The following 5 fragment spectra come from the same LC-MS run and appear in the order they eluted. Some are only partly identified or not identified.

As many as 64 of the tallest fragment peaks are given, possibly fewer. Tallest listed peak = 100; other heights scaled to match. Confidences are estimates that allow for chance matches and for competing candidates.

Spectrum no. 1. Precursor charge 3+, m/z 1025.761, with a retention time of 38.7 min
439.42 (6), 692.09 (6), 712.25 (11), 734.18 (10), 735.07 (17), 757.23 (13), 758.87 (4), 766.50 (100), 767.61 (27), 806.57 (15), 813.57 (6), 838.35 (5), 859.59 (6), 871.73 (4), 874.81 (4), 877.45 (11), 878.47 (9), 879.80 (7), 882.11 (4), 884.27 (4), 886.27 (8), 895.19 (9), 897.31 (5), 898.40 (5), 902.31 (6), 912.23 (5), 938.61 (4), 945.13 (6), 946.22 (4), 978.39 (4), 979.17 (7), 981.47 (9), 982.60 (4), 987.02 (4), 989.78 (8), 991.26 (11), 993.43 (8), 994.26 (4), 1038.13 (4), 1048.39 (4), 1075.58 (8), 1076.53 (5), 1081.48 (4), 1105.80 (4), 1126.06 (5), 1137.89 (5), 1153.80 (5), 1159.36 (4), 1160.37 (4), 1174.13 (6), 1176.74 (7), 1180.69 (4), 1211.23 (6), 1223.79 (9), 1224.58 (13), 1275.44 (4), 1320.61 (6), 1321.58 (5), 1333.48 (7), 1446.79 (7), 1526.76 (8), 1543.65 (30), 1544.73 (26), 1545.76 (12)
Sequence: YSLADQTSGDQS[+79.9663]PLPPC[+58.0055]TPTPPC[+58.0055]AEM[+15.9949]R as its M+1 isotope
Estimated confidence: very weak
Alternatives: Y[+79.9663]SLADQTSGDQSPLPPC[+58.0055]TPTPPC[+58.0055]AEM[+15.9949]R as its M+1 isotope, very weak; YSLADQTS[+79.9663]GDQSPLPPC[+58.0055]TPTPPC[+58.0055]AEM[+15.9949]R as its M+1 isotope, very weak; YS[+79.9663]LADQTSGDQSPLPPC[+58.0055]TPTPPC[+58.0055]AEM[+15.9949]R as its M+1 isotope, very weak
Annotated peaks for the leading candidate:
y7^2	439.42
y13^2	766.50
y15^2	871.73
y7	877.45
y8	978.39
y9	1075.58
y10	1176.74
b12	1333.48
b14	1543.65
b14 13C	1544.73

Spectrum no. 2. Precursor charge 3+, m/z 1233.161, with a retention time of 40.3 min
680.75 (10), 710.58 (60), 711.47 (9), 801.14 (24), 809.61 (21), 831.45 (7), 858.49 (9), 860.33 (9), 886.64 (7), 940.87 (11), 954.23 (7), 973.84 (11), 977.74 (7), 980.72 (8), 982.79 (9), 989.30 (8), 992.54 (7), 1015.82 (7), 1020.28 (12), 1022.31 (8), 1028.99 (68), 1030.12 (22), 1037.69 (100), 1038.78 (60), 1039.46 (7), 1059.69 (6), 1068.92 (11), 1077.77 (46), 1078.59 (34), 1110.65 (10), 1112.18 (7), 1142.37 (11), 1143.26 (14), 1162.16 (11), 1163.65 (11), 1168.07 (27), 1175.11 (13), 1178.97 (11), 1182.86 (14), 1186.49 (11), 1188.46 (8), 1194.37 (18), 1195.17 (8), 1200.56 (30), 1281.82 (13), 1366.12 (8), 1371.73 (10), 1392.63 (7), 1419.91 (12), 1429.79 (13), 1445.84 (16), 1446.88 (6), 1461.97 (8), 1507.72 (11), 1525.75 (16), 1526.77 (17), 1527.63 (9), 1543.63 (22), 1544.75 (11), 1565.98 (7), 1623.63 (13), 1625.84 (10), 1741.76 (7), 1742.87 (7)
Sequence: YS[+79.9663]LADQTSGDQS[+79.9663]PLPPC[+58.0055]TPTPPC[+58.0055]AEMREDSAR as its M+1 isotope
Estimated confidence: very weak
Alternatives: YSLADQTSGDQS[+79.9663]PLPPC[+58.0055]T[+79.9663]PTPPC[+58.0055]AEMREDSAR as its M+1 isotope, very weak; YSLADQTS[+79.9663]GDQS[+79.9663]PLPPC[+58.0055]TPTPPC[+58.0055]AEMREDSAR as its M+1 isotope, very weak; YS[+79.9663]LADQTSGDQSPLPPC[+58.0055]T[+79.9663]PTPPC[+58.0055]AEMREDSAR as its M+1 isotope, very weak
Annotated peaks for the leading candidate:
y12^2	710.58
y14^2	809.61
a7	831.45
y17^2	989.30
b10-H3PO4	1020.28
y18^2	1037.69
y20^2	1142.37
b21-H2O^2 or y31^3	1178.97
precursor-H3PO4^3	1200.56
y25^2	1419.91
b14	1623.63

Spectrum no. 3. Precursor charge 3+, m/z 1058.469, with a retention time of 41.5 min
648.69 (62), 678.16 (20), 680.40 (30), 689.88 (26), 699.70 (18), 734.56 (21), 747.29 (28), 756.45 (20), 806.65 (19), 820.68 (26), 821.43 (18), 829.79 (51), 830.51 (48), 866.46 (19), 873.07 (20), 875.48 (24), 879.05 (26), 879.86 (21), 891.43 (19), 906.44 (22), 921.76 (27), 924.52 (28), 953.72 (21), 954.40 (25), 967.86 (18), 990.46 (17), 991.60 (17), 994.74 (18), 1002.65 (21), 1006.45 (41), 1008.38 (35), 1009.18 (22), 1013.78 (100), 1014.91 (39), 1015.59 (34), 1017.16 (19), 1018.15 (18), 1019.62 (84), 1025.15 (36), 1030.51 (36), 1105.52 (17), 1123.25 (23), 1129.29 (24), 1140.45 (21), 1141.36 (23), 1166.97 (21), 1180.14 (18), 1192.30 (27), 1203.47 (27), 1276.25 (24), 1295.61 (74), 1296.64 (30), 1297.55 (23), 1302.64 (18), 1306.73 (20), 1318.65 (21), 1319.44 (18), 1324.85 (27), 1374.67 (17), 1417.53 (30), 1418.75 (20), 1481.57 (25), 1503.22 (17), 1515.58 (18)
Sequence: VS[Phospho]PSSTEADGELYVFNTPSGTSSVETQM[Oxidation]R as its M+1 isotope
Estimated confidence: weak
Alternatives: VSPSS[Phospho]TEADGELYVFNTPSGTSSVETQM[Oxidation]R as its M+1 isotope, very weak; VSPS[Phospho]STEADGELYVFNTPSGTSSVETQM[Oxidation]R as its M+1 isotope, very weak; VSPSST[Phospho]EADGELYVFNTPSGTSSVETQM[Oxidation]R as its M+1 isotope, very weak
Protein match: GRB2-associated-binding protein 1 (GAB1, Q13480) | Taxon: Homo sapiens
Annotated peaks for the leading candidate:
y12^2	648.69
y5	680.40
y15^2	829.79
y7	866.46
y16^2	879.05
b9	954.40
y18^2	1017.16
precursor-H3PO4^3	1025.15
b11	1140.45
y12	1295.61
y12 13C	1296.64
b14	1515.58

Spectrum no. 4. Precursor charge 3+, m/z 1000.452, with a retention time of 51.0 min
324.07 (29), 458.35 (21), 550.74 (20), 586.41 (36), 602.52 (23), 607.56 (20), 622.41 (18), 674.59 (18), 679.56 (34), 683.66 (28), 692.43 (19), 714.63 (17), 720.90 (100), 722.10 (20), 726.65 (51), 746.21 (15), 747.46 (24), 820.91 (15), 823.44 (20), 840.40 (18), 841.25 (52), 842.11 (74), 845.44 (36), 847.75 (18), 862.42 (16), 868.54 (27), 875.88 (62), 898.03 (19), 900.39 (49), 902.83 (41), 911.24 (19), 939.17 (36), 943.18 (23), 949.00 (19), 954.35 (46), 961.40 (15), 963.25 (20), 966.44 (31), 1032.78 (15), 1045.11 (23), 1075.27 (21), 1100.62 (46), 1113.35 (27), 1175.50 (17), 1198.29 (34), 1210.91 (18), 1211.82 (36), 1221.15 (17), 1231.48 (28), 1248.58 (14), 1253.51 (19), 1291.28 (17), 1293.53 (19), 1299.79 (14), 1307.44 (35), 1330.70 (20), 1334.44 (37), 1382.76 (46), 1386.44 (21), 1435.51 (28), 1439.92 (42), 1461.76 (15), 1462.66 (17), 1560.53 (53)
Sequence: ISENSY[Phospho]SLDDLEIGPGQLSSSTFDSEK as its M+1 isotope
Estimated confidence: very weak
Alternatives: IS[Phospho]ENSYSLDDLEIGPGQLSSSTFDSEK as its M+1 isotope, very weak; ISENSYS[Phospho]LDDLEIGPGQLSSSTFDSEK as its M+1 isotope, very weak; ISENS[Phospho]YSLDDLEIGPGQLSSSTFDSEK as its M+1 isotope, very weak
Annotated peaks for the leading candidate:
y6	726.65
y16^2	841.25
y17^2	898.03
y8	900.39
y10	1100.62
y21^2	1113.35
y13	1382.76
y14	1439.92

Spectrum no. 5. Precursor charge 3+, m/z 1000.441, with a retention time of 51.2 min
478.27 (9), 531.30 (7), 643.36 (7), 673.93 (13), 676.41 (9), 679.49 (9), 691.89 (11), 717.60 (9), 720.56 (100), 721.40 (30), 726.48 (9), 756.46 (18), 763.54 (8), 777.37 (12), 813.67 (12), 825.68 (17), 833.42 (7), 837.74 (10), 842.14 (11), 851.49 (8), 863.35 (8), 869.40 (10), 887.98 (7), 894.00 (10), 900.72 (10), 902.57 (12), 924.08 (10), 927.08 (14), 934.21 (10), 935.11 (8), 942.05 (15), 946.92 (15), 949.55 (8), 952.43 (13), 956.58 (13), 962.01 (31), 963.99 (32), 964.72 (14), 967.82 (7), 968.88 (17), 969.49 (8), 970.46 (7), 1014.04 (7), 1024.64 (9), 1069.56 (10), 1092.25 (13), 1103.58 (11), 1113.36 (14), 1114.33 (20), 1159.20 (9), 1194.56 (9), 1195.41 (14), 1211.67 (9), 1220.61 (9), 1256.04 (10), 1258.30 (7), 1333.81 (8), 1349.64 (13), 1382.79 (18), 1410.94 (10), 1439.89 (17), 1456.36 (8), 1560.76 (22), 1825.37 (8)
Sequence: ISEN[Deamidated]S[Phospho]YSLDDLEIGPGQLSSSTFDSEK
Estimated confidence: very weak
Alternatives: ISENSY[Phospho]SLDDLEIGPGQLSSSTFDSEK as its M+1 isotope, very weak; IS[Phospho]ENSYSLDDLEIGPGQLSSSTFDSEK as its M+1 isotope, very weak; ISENS[Phospho]YSLDDLEIGPGQLSSSTFDSEK as its M+1 isotope, very weak
Protein match: LIM domain and actin-binding protein 1 (LIMA1, Q9UHB6) | Taxon: Homo sapiens
Annotated peaks for the leading candidate:
y4	478.27
y12^2	643.36
y13^2	691.89
y14^2	720.56
y6	726.48
y15^2	777.37
y7	813.67
b16-H3PO4^2	837.74
y8	900.72
y9-H2O	969.49
y20^2	1069.56
y21^2	1113.36
y22^2	1194.56
y11-NH3	1211.67
b11-H3PO4	1220.61
b12-H3PO4	1349.64
y13	1382.79
y14	1439.89
b13	1560.76

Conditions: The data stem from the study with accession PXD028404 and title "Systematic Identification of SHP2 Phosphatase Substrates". Biological source: Homo sapiens. Experimental condition: strain: HEK293 SHP2 knockout; material: cells; genotype: SHP2 C459S/D425A substrate-trapping mutant; treatment: EGF; extract: SHP2 substrate-trap immunoprecipitation, PolyMAC phosphopeptide enrichment. Digestion: trypsin. Spectra were recorded on LTQ Orbitrap Velos using CID fragmentation. Fragments were measured at unit resolution, so match them within 0.5 m/z.